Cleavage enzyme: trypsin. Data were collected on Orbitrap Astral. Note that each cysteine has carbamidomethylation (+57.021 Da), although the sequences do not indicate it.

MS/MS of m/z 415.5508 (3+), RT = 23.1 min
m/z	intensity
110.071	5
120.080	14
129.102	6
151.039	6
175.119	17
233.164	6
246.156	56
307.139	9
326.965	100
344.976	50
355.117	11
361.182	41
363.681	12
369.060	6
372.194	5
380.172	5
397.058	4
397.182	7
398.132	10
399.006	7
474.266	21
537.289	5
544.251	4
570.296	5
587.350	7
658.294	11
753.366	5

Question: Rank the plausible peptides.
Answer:
#1 ASHTFNLLDAR (high)

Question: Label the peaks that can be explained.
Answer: y1 (175.12); y2 (246.16); y3 (361.18); y4 (474.27); y5 (587.35); b4 (397.18); b5 (544.25); b6 (658.29); b7-H2O (753.37); imm H (110.07); imm F (120.08)

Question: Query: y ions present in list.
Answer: y1, y2, y3, y4 and y5.